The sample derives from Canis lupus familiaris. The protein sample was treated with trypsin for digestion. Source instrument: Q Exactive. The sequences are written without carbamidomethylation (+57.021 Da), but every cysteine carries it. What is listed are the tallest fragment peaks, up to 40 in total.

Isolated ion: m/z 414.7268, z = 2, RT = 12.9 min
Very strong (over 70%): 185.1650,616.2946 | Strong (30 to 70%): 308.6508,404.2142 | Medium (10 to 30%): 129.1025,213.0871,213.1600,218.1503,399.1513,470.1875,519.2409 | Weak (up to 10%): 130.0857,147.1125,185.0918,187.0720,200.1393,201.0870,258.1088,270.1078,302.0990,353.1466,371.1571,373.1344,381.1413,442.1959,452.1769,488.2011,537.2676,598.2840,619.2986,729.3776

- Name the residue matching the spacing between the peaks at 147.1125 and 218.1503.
  Difference 71.0378, in line with alanine (A) (residue mass 71.0371).

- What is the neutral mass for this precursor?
  First m/z − 1.00728, then × 2: 827.439 Da.

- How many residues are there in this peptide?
  The peptide is 8 residues long.

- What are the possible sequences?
  1. VLPDGEAK 99%

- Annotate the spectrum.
  y6: 616.2946
a2: 185.1650
y6^2+: 308.6508
y4: 404.2142
y5: 519.2409
int. PDGE: 399.1513
y2: 218.1503
b2: 213.1600
int. PDGEA: 470.1875
int. PD: 213.0871
y1-18: 129.1025
y1: 147.1125
y6-18: 598.2840
int. PDG: 270.1078
int. DGE: 302.0990
int. PD-28: 185.0918
int. DGEA: 373.1344
y2-18: 200.1393
int. EA: 201.0870
y1-17: 130.0857
int. GEA: 258.1088
y7: 729.3776
int. GE: 187.0720

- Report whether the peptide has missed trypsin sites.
  None were missed.

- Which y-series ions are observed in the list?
  y1, y2, y4, y5, y6 and y7.

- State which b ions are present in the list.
  b2.

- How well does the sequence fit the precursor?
  Taking 414.7267 as the calculated m/z, the error equals +0.2 ppm.